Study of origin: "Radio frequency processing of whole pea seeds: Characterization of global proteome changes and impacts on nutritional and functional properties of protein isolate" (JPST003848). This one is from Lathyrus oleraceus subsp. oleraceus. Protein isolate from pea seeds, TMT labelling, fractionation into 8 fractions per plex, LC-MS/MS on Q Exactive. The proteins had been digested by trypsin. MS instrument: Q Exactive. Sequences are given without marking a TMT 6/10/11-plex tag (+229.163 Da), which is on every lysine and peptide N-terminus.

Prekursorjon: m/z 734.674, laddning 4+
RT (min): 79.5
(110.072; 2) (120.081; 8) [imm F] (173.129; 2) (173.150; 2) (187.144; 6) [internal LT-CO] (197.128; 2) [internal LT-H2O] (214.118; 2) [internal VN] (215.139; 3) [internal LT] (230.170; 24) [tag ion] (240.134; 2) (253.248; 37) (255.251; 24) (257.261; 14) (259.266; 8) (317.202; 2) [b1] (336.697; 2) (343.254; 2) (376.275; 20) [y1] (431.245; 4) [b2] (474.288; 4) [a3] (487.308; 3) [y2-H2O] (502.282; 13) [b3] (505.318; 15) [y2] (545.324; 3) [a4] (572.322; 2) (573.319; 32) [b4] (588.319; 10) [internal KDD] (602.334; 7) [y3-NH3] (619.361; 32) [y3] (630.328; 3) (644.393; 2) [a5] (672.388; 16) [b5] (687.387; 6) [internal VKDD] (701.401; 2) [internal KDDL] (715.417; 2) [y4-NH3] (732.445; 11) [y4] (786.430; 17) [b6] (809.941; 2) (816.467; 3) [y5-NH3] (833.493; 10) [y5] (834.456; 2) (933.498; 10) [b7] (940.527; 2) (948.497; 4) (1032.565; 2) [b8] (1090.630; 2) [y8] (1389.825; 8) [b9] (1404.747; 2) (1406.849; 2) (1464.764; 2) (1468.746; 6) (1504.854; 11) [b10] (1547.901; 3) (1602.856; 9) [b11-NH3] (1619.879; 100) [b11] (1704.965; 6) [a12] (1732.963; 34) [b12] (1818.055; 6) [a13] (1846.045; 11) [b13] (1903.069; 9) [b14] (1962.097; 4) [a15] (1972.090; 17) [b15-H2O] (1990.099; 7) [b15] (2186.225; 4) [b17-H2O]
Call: SNAAVNFVKDDLIGSLTLNEK
Match confidence: secure, 99%
Mods: only the fixed ones
Chemical formula: C122[13C]12H222N29[15N]3O40
Monoisotopic mass: 2934.6635 Da
Matched intensity: 80%
Protein: Outer plastidial membrane protein porin (POR1, P42054)
Protein positions: 158-178
Observed mass: 2934.667 Da